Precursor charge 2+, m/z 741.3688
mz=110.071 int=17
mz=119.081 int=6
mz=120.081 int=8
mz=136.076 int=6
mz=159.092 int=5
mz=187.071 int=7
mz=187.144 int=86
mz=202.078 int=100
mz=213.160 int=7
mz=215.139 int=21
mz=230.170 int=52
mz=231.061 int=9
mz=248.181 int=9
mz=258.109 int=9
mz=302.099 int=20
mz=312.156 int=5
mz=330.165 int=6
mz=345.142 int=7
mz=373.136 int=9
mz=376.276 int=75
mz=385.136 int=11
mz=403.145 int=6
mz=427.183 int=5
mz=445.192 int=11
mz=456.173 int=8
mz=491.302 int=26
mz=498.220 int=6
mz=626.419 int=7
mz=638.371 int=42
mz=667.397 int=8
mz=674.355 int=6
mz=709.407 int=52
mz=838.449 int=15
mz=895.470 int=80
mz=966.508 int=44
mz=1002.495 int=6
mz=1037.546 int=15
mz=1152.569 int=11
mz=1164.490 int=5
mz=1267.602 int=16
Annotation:
376.276 → y1 +K[TMT6plex]
491.302 → y2 +D
638.371 → y3 +F
709.407 → y4 +A
838.449 → y5 +E
895.470 → y6 +G
966.508 → y7 +A
1037.546 → y8 +A
1152.569 → y9 +D
1267.602 → y10 +D
215.139 → b2 +TI
330.165 → b3 +D
445.192 → b4 +D
312.156 → b3-18
427.183 → b4-18
498.220 → b5-18
187.144 → a2
187.071 → internal-DA
231.061 → internal-DD
258.109 → internal-DAA
302.099 → internal-DDA
373.136 → internal-DDAA
120.081 → imm F
230.170 → cleaved tag
Best candidate: TIDDAAGEAFDK[TMT6plex] [very high, 99%]
Modifications: a TMT 6/10/11-plex tag on K12 | Calculated mass: 1480.7248 Da | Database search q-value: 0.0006 | Residues the ladder does not order: T1-I2

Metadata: The sample was prepared from Chryseobacterium sp. P567. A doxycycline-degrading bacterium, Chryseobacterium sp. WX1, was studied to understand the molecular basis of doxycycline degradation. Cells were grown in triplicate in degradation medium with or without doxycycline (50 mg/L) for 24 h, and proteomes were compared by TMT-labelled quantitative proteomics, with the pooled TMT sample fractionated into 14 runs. The peptides result from digestion with trypsin. Recorded with HCD fragmentation (instrument: Orbitrap Exploris 480).